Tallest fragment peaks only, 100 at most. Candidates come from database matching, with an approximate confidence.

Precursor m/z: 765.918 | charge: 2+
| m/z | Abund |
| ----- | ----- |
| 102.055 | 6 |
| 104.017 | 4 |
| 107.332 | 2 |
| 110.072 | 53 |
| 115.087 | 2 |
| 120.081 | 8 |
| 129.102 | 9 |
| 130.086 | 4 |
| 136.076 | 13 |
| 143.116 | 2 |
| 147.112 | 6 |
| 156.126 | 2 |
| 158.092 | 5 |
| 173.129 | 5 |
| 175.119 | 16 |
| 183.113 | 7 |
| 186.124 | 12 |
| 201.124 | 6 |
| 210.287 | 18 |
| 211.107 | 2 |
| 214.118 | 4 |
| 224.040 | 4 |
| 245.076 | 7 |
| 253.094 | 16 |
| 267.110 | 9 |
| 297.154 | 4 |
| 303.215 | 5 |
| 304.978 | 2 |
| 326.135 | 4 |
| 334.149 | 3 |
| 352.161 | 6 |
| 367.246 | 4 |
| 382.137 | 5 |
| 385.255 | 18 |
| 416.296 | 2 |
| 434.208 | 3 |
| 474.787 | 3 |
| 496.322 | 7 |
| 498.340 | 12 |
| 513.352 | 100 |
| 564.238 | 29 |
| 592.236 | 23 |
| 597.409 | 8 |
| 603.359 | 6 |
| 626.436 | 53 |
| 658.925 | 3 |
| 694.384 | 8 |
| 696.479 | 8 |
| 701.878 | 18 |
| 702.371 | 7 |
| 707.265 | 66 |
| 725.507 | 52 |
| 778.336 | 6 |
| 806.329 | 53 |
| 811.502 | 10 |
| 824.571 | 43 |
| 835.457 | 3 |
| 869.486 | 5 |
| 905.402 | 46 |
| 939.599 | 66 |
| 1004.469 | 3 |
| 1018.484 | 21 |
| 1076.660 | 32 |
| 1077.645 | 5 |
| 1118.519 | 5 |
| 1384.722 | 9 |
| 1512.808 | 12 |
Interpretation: [Gln->pyro-Glu]-QVDEHDVVLPLRK, almost certain
Calculated mass: 1529.8202 Da
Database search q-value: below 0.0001
Protein's organism: Bacillus subtilis
Measured neutral mass: 1529.821 Da
Residues the ladder does not order: Q1-V2
Annotation: 513.352: y4; 939.599: y8; 707.265: b6; 806.329: b7; 626.436: y5; 110.072: imm H; 725.507: y6; 905.402: b8; 824.571: y7; 1076.660: y9; 564.238: a5; 592.236: b5; 1018.484: b9; 253.094: internal HD; 129.102: y1-H2O; 267.110: internal EH; 1384.722: b12; 183.113: a2; 496.322: y4-NH3; 245.076: internal DE; 603.359: y10(2+); 102.055: imm E; 147.112: y1; 778.336: a7; 352.161: internal HDV; 303.215: y2; 382.137: internal DEH; 326.135: b3; 367.246: internal PLR; 130.086: y1-NH3; 211.107: b2; 416.296: y3

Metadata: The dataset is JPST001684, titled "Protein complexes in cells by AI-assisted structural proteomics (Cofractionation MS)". Organism: Bacillus subtilis subsp. subtilis str. 168. Experimental condition: strain: 168. Proteolysis: trypsin. MS instrument: Q Exactive.